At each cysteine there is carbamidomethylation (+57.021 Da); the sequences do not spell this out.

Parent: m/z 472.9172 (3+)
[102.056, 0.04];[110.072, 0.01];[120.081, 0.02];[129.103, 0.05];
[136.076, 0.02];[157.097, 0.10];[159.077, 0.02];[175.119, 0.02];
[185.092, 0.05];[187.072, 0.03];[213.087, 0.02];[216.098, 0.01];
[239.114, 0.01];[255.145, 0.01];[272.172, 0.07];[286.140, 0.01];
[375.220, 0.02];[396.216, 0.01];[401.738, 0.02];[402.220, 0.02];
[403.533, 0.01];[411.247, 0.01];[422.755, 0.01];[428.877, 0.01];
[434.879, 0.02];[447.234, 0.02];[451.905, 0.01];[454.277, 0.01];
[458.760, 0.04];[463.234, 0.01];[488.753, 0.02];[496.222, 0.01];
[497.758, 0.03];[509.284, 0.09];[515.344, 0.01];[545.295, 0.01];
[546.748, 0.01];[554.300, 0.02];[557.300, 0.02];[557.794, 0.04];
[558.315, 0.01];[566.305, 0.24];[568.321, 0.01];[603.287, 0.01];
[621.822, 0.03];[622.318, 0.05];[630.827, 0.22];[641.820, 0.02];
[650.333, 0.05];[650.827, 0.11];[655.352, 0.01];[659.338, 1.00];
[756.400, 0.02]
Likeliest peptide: VGENTNNLFRPR (confidence 99%)
Precursor error: +2.0 ppm
Source protein: G-protein coupled receptor-associated sorting protein 2 (GPRASP2, Q96D09)
Position in protein: 296-307
Species: Homo sapiens
Measured neutral mass: 1415.730 Da
Order not shown by the fragments: N7-R10
Peaks accounted for:
immonium E	102.056
immonium F	120.081
a2+	129.103
b2+	157.097
GE-CO internal	159.077
y1+	175.119
GE internal	187.072
NT internal	216.098
y2-NH3+	255.145
y2+	272.172
b3+	286.140
y6++	401.738
y3-NH3+	411.247
y7++	458.760
y8++	509.284
y9-H2O++	557.300
y9-NH3++	557.794
y4-NH3+	558.315
y9++	566.305
b11++	621.822
y10-NH3++	622.318
y10++	630.827
y11-H2O++	650.333
y11-NH3++	650.827
y11++	659.338

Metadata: The sample derives from Homo sapiens. The sample: strain: U2OS; material: cells; time: 2 h; extract: TiO2 phosphopeptide enrichment; method: SILAC; Q Exactive; fraction: TiO2 round 1, SCX fraction 03. Ion dissociation was performed by HCD.